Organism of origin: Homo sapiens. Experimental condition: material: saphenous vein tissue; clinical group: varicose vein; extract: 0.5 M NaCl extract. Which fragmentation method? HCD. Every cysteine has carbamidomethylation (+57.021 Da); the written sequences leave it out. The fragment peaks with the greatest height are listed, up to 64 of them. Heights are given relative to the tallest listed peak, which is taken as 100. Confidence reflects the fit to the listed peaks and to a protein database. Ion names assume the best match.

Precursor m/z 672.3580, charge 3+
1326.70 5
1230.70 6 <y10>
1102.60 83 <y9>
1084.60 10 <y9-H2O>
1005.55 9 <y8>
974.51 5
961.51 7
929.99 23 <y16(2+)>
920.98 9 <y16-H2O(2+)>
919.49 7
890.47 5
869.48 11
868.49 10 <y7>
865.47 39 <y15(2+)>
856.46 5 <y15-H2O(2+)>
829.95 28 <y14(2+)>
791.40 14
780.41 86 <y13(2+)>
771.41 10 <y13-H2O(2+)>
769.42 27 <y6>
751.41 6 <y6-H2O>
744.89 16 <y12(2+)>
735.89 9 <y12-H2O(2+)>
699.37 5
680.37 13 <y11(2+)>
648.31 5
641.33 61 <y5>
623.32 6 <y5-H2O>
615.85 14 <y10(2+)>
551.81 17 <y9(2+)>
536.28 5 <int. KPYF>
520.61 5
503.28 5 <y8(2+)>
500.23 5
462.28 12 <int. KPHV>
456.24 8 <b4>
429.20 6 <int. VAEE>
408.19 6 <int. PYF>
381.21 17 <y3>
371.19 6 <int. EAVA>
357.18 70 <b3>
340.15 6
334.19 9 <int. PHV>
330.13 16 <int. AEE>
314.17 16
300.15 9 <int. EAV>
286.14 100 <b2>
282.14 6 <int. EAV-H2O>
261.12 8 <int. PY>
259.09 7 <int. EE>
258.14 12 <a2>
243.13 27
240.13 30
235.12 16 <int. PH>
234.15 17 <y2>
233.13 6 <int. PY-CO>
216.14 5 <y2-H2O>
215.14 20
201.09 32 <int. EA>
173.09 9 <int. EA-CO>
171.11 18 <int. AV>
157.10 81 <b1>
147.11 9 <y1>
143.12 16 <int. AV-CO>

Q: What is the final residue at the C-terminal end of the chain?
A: K = lysine.

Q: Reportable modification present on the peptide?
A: Yes (carbamylation on the N-terminus).

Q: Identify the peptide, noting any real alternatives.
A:
1) [Carbamyl]-LEAVAEEKPHVKPYFSK	0.99

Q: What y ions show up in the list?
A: y1, y2, y3, y5, y6, y7, y8, y9, y10, y11, y12, y13, y14, y15 and y16.